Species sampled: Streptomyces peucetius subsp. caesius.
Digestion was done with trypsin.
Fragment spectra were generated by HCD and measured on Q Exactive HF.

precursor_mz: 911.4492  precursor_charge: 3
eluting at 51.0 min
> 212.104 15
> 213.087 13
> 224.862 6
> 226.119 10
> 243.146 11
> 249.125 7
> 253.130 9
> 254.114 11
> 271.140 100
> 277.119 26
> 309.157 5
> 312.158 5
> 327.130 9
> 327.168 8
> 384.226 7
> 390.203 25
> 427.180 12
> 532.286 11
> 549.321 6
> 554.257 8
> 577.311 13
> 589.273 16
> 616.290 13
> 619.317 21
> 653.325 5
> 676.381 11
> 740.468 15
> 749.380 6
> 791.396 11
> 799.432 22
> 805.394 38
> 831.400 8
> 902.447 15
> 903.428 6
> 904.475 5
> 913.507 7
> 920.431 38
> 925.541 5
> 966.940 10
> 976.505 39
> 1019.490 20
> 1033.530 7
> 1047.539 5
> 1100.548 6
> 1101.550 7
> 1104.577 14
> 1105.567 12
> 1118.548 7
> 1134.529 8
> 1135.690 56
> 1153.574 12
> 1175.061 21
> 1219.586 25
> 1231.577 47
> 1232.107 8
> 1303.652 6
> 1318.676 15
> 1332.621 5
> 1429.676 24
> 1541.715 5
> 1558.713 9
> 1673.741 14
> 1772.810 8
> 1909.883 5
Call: NGVLPQTLHVDEPTPDVDWSSGNVR
Estimated confidence: 0.99
Alternative assignments: none close
Modifications: none; Chemical formula: C118H182N34O41; Precursor mass error: +2.0 ppm; Backbone bonds with an ion: 15 of 24; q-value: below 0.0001; Observed mass: 2731.326 Da; Order taken from the database: N1-V3, P5-L8, S21-R25
Assignments: 532.286 y5, 619.317 y6, 805.394 y7, 920.431 y8, 1019.490 y9, 1134.529 y10, 1231.577 y11, 616.290 y11++, 1332.621 y12, 1429.676 y13, 1558.713 y14, 1673.741 y15, 1772.810 y16, 1909.883 y17, 1175.061 y21++, 271.140 b3, 384.226 b4, 1303.652 b12, 253.130 b3-H2O, 254.114 b3-NH3, 791.396 b15-NH3++, 243.146 a3, 213.087 int. PD, 226.119 int. PQ, 309.157 int. PQT-H2O, 312.158 int. PDV, 327.168 int. PQT, 427.180 int. PDVD, 577.311 int. PQTLH, 676.381 int. PQTLHV